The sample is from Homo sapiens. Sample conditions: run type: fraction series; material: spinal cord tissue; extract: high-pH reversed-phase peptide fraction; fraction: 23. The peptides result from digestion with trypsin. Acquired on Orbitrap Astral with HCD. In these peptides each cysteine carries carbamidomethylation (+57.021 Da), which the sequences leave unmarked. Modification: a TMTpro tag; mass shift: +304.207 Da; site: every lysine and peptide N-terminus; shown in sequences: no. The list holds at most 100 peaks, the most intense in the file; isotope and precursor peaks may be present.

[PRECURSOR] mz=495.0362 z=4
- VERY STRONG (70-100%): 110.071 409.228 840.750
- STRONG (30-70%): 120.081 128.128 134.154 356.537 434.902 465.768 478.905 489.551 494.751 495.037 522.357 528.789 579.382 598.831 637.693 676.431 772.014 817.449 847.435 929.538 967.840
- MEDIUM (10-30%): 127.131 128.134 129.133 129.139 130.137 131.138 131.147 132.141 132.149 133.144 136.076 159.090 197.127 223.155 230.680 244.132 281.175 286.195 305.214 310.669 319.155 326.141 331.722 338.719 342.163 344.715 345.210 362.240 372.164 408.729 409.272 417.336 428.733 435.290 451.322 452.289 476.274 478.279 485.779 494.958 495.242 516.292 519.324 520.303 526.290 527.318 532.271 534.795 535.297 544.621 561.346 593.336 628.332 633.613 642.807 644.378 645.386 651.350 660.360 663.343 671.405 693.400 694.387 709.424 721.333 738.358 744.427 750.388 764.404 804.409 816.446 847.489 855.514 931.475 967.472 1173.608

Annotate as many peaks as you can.
imm H = 110.071 | imm F = 120.081 | reporter ion = 127.131 | reporter ion = 128.128 | reporter ion = 128.134 | reporter ion = 129.133 | reporter ion = 129.139 | reporter ion = 130.137 | reporter ion = 131.138 | reporter ion = 131.147 | reporter ion = 132.141 | reporter ion = 132.149 | reporter ion = 133.144 | reporter ion = 134.154 | whole tag = 305.214 | y4++ = 338.719 | b3++ = 344.715 | b6+++ = 356.537 | int. HFS = 372.164 | b4++ = 409.228 | y1+ = 451.322 | b1+ = 452.289 | b5++ = 465.768 | p++++ = 495.037 | y2+ = 522.357 | a2+ = 561.346 | y3+ = 579.382 | b7-H2O++ = 598.831 | b8++ = 651.350 | y4+ = 676.431 | b4+ = 817.449

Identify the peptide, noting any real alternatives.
{"FHVELHFSPGAK": "very high, 99%"}